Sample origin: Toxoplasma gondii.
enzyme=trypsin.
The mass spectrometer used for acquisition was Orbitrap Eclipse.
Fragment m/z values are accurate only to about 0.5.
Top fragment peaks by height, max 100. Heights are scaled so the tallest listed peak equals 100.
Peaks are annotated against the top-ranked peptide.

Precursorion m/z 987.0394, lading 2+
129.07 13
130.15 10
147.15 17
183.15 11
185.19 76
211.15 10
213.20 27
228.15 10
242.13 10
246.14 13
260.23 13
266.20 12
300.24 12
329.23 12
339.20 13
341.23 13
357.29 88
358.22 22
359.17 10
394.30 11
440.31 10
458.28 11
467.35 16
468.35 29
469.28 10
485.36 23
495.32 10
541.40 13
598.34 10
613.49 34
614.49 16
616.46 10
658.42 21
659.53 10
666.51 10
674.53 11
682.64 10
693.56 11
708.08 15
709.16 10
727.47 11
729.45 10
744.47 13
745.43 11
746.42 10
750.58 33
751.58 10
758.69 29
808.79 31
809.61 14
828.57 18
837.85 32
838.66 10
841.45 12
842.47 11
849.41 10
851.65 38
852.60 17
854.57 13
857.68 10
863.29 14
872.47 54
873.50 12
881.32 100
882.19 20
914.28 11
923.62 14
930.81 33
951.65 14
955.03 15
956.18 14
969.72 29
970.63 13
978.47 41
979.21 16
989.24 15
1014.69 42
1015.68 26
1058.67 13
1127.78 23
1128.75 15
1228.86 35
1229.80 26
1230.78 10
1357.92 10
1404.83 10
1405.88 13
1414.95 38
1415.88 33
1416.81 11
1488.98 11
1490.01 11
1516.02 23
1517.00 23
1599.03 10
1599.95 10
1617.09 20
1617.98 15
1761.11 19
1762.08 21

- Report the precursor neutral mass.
  Neutral mass: 1972.064 Da; formula: (m/z − 1.00728) × 2.

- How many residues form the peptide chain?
  18 residues long.

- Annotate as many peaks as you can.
  147.15 [y1], 185.19 [a2], 213.20 [b2], 260.23 [y2], 300.24 [b3], 357.29 [b4 or y3], 440.31 [b5-H2O], 458.28 [b5], 467.35 [y4-H2O], 468.35 [y4-NH3], 469.28 [y4-NH3 13C], 485.36 [y4], 541.40 [b6-H2O], 598.34 [b7-H2O], 613.49 [y5], 614.49 [y5 13C], 616.46 [b7], 708.08 [y12²⁺], 727.47 [b8-H2O], 750.58 [y6], 751.58 [y6 13C], 758.69 [y13²⁺], 828.57 [b9-H2O or y15-H2O²⁺], 837.85 [y15²⁺], 851.65 [y7], 852.60 [y7 13C], 881.32 [y16²⁺], 914.28 [b17²⁺], 930.81 [y17²⁺], 978.47 [precursor-H2O²⁺], 1014.69 [y8], 1015.68 [y8 13C], 1127.78 [y9], 1128.75 [y9 13C], 1228.86 [y10], 1229.80 [y10 13C], 1357.92 [y11], 1414.95 [y12], 1415.88 [y12 13C], 1488.98 [b14], 1490.01 [b14 13C], 1516.02 [y13], 1517.00 [y13 13C], 1761.11 [y16], 1762.08 [y16 13C]

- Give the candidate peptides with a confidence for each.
  LVSGTTGETLYTHKQPLK (0.99)